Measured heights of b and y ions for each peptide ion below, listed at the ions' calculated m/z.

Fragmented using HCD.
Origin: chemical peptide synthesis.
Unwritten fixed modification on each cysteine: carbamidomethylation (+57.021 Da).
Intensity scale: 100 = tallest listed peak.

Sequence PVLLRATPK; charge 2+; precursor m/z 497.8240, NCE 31
m/z: 147.113; Int: 42 "y1+"
m/z: 197.128; Int: 46 "b2+"
m/z: 244.166; Int: 74 "y2+"
m/z: 310.213; Int: 16 "b3+"
m/z: 376.245; Int: 9 "b7++"
m/z: 399.763; Int: 2 "y7++"
m/z: 423.297; Int: 4 "b4+"
m/z: 424.771; Int: 2 "b8++"
m/z: 449.298; Int: 7 "y8++"
m/z: 572.352; Int: 7 "y5+"
m/z: 579.398; Int: 4 "b5+"
m/z: 650.435; Int: 2 "b6+"
m/z: 685.436; Int: 23 "y6+"
m/z: 751.482; Int: 49 "b7+"
m/z: 798.520; Int: 100 "y7+"
m/z: 897.588; Int: 35 "y8+"

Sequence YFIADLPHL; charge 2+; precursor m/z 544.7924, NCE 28
m/z: 269.161; Int: 9 "y2+"
m/z: 311.139; Int: 77 "b2+"
m/z: 366.214; Int: 66 "y3+"
m/z: 389.727; Int: 5 "y7++"
m/z: 424.223; Int: 9 "b3+"
m/z: 463.261; Int: 1 "y8++"
m/z: 479.298; Int: 15 "y4+"
m/z: 495.260; Int: 1 "b4+"
m/z: 594.325; Int: 22 "y5+"
m/z: 610.287; Int: 1 "b5+"
m/z: 665.362; Int: 75 "y6+"
m/z: 778.446; Int: 100 "y7+"
m/z: 925.514; Int: 14 "y8+"

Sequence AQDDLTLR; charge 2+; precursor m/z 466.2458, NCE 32
m/z: 175.119; Int: 11 "y1+"
m/z: 200.103; Int: 22 "b2+"
m/z: 288.203; Int: 6 "y2+"
m/z: 315.130; Int: 2 "b3+"
m/z: 389.251; Int: 17 "y3+"
m/z: 430.727; Int: 1 "y7++"
m/z: 502.335; Int: 27 "y4+"
m/z: 617.362; Int: 24 "y5+"
m/z: 732.389; Int: 100 "y6+"
m/z: 860.447; Int: 2 "y7+"

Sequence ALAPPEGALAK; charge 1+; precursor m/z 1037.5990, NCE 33
m/z: 185.128; Int: 2 "b2+"
m/z: 218.150; Int: 2 "y2+"
m/z: 256.166; Int: 4 "b3+"
m/z: 331.234; Int: 3 "y3+"
m/z: 353.218; Int: 2 "b4+"
m/z: 402.271; Int: 3 "y4+"
m/z: 459.293; Int: 10 "y5+"
m/z: 579.314; Int: 2 "b6+"
m/z: 636.335; Int: 23 "b7+"
m/z: 685.388; Int: 14 "y7+"
m/z: 707.372; Int: 15 "b8+"
m/z: 782.441; Int: 100 "y8+"
m/z: 820.456; Int: 8 "b9+"
m/z: 853.478; Int: 13 "y9+"
m/z: 891.493; Int: 5 "b10+"

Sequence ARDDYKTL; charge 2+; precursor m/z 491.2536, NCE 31
m/z: 132.102; Int: 12 "y1+"
m/z: 228.146; Int: 4 "b2+"
m/z: 233.150; Int: 43 "y2+"
m/z: 343.172; Int: 4 "b3+"
m/z: 361.245; Int: 3 "y3+"
m/z: 375.182; Int: 5 "b6++"
m/z: 425.706; Int: 53 "b7++"
m/z: 458.199; Int: 86 "b4+"
m/z: 524.308; Int: 2 "y4+"
m/z: 621.263; Int: 50 "b5+"
m/z: 749.358; Int: 100 "b6+"
m/z: 850.405; Int: 3 "b7+"